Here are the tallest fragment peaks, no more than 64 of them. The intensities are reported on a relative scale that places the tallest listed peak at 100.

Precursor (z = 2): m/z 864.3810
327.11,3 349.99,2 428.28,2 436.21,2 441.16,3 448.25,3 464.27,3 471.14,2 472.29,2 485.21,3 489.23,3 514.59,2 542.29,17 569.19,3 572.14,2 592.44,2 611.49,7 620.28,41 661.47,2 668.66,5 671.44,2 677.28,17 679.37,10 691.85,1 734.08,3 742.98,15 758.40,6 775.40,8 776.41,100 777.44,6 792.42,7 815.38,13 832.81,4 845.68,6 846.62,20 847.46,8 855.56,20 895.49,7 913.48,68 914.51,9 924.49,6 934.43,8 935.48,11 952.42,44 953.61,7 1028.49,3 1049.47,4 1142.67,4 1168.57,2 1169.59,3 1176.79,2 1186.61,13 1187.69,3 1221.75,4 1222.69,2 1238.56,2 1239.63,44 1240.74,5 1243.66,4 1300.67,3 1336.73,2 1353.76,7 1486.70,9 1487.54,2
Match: GSVMNPNDHPHGGGEGR[Label:13C(6)15N(4)], firm, 99%
Elemental formula: C62[13C]6H104N22[15N]4O25S | Bonds covered: 13 of 16 | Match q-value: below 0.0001 | Taxon: Staphylococcus aureus | Observed mass: 1726.747 Da | Order not fixed by the main ion series: G1-S2, G14-E15, G16-R17
Peak labels: 776.41 is y8, 913.48 is y9, 952.42 is b9, 1239.63 is y12, 620.28 is y12^2, 855.56 is prec-18^2, 677.28 is y13^2, 542.29 is y6, 742.98 is y14^2, 815.38 is b8, 1186.61 is b11, 935.48 is b9-17, 679.37 is y7, 914.51 is y9+i, 1486.70 is b15, 934.43 is b9-18, 792.42 is y15^2, 895.49 is y9-18, 1353.76 is y13, 953.61 is b9+i, 758.40 is y8-18, 777.44 is y8+i, 924.49 is a9, 1240.74 is y12+i, 1049.47 is b10, 1142.67 is y11, 1243.66 is b12, 485.21 is y5, 1169.59 is b11-17, 1187.69 is b11+i, 1028.49 is y10, 569.19 is b6-17, 489.23 is b5, 1300.67 is b13, 1168.57 is b11-18, 1487.54 is b15+i, 471.14 is b5-18, 428.28 is y4

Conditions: The sample analysed here came from Staphylococcus aureus subsp. aureus str. Newman. The peptides come from proteins digested with trypsin. Fragment m/z values are accurate only to about 0.5.